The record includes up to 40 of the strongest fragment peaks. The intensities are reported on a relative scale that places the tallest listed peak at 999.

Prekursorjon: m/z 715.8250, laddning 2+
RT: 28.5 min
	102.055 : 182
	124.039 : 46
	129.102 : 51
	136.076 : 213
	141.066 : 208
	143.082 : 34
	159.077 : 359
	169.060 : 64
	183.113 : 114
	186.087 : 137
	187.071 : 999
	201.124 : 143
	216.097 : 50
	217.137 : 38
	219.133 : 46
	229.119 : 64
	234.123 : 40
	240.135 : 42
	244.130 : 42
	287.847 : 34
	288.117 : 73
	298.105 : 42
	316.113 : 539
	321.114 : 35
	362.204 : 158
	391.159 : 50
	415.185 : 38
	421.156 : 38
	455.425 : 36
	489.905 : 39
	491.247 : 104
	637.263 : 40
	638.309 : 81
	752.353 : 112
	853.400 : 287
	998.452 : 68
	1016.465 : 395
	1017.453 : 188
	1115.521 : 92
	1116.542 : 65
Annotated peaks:
  362.204 y3 +NTK
  491.247 y4 +E
  638.309 y5 +F
  752.353 y6 +N
  853.400 y7 +T
  1016.465 y8 +Y
  1115.521 y9 +V
  187.071 b2 +GE
  316.113 b3 +E
  415.185 b4 +V
  129.102 y1-H2O
  998.452 y8-H2O
  169.060 b2-H2O
  298.105 b3-H2O
  159.077 a2
  288.117 a3
  201.124 int EV-CO
  216.097 int TN
  229.119 int EV
  391.159 int NFE
  102.055 immonium E
  136.076 immonium Y
Sequence: GEEVYTNFENTK
Conf.: 99%
Other possibilities: none close
Mods: none; Elemental formula: C62H91N15O24; Mass error: -0.5 ppm; Explained intensity: 77%; Cleavages seen: 8 of 11; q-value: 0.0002; Order not shown by the fragments: G1-E2, N10-K12

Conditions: Digestion was done with trypsin. Data were collected with HCD fragmentation on Q Exactive HF.